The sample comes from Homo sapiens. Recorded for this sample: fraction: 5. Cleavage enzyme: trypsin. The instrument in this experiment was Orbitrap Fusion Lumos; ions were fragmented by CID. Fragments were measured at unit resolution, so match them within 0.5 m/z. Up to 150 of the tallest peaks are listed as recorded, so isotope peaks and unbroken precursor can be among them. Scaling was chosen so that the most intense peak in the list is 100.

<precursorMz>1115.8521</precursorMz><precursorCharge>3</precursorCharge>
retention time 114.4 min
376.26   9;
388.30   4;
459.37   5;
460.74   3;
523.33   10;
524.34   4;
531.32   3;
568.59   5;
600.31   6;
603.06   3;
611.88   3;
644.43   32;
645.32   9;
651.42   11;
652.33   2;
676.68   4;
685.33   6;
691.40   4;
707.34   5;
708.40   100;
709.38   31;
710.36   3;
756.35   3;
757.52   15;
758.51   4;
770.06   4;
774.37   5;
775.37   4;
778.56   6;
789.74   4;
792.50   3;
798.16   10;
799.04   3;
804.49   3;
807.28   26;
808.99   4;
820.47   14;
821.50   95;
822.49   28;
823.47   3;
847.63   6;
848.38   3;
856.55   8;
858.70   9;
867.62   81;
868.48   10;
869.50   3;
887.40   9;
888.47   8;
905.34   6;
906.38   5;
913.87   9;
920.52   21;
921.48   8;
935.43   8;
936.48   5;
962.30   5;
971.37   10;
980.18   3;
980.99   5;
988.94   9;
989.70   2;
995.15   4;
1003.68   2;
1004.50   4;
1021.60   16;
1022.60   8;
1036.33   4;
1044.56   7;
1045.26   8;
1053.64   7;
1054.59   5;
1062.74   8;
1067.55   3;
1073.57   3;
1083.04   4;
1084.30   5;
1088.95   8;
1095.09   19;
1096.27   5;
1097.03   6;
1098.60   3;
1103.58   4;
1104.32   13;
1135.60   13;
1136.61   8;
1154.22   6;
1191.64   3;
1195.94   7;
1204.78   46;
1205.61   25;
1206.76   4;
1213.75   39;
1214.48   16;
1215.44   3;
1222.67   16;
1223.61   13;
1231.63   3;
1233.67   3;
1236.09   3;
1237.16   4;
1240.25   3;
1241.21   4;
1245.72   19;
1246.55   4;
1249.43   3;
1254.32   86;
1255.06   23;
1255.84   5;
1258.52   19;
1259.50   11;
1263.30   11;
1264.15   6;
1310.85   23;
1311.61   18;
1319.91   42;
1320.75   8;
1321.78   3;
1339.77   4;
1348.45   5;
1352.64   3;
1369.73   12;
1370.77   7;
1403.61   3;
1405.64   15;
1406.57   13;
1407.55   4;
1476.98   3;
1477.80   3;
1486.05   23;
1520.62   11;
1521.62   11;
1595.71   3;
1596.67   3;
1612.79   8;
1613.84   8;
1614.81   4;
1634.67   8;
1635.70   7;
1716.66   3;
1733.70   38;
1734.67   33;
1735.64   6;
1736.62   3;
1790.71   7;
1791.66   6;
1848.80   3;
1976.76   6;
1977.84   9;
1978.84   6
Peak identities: y1 at 376.26 | y2 at 523.33 | y3 at 651.42 | y4 at 708.40 | y5 at 821.50 | y6 at 920.52 | y7 at 1021.60 | y8 at 1135.60 | y9 at 1222.67 | y10 at 1369.73 | y13 at 1612.79 | y13²⁺ at 807.28 | y14²⁺ at 856.55 | y15²⁺ at 913.87 | y16²⁺ at 971.37 | y17²⁺ at 1044.56 | b2 at 388.30 | b4 at 600.31 | b6 at 820.47 | b7 at 935.43 | b9 at 1258.52 | b10 at 1405.64 | b11 at 1520.62 | b12 at 1634.67 | b13 at 1733.70 | b13²⁺ at 867.62 | b14 at 1790.71 | b16 at 1976.76 | b16²⁺ at 988.94 | b17²⁺ at 1062.74 | b20²⁺ at 1213.75 | b21²⁺ at 1263.30 | b22²⁺ at 1319.91 | b25²⁺ at 1486.05 | y4-NH3 at 691.40 | y5-NH3 at 804.49 | b20-H2O²⁺ at 1204.78 | b21-H2O²⁺ at 1254.32 | b22-H2O²⁺ at 1310.85 | y2 13C at 524.34 | y3 13C at 652.33 | y4 13C at 709.38 | y5 13C at 822.49 | y6 13C at 921.48 | b7 13C at 936.48 | y7 13C at 1022.60 | y8 13C at 1136.61 | y9 13C at 1223.61 | b9 13C at 1259.50 | y10 13C at 1370.77 | b10 13C at 1406.57 | b11 13C at 1521.62 | y13 13C at 1613.84 | b12 13C at 1635.70 | b13 13C at 1734.67 | b14 13C at 1791.66 | b16 13C at 1977.84
Possible identities:
1) (+229.16)-ASPDGYDC(+57.02)YFDNVGGEFSNTVIGQM(+15.99)K(+229.16) (confidence 99%)
Modified residues: a TMT 6/10/11-plex tag on the N-terminus, carbamidomethylation on C8, oxidation on M25 and a TMT 6/10/11-plex tag on K26 | Formula: C140[13C]8H219N33[15N]2O49S2 | Mass error: -0.8 ppm | Share of listed intensity explained: 66% | Backbone bonds with an ion: 20 of 25 | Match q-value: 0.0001 | Observed mass: 3344.534 Da | Stretches of unproven order: A1-S2, P3-D4, G5-Y6, C8-Y9, G15-E16